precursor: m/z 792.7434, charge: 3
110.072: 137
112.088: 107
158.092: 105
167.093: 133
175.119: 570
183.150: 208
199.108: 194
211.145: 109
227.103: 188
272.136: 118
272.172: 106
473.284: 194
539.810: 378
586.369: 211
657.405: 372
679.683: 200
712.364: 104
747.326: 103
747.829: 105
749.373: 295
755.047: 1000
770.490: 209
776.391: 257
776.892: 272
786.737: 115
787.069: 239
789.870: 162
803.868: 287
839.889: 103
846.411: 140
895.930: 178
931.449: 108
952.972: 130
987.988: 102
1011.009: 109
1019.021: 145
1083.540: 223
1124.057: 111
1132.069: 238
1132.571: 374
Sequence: LPESERLPC[+57.0215]SENH[+57.0215]LALALNR, moderate; alternatively LPESERLPC[+57.0215]SE[+57.0215]NHLALALNR, very weak
Measured neutral mass: 2375.208 Da
Matched peaks (first sequence): 755.047 is y19+++; 175.119 is y1; 539.810 is y9++; 1132.571 is y19++ isotope; 657.405 is y6; 803.868 is b13++; 776.892 is y13++ isotope; 776.391 is y13++; 787.069 is p-NH3+++; 1132.069 is y19++; 1083.540 is y18++; 586.369 is y5; 770.490 is y7; 183.150 is a2; 679.683 is y17+++; 199.108 is int PE-CO; 473.284 is y4; 227.103 is int PE; 895.930 is b15++; 1019.021 is y17++; 110.072 is immonium H; 272.136 is y2-NH3; 786.737 is p-H2O+++; 211.145 is b2; 112.088 is immonium R-NH3; 158.092 is y1-NH3; 712.364 is b6; 987.988 is b17++

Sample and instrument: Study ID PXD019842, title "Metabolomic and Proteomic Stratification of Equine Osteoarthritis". The material is from Equus caballus. Sample details: material: synovial fluid; extract: native (no depletion). The digestion used trypsin. Instrument of acquisition: Q Exactive.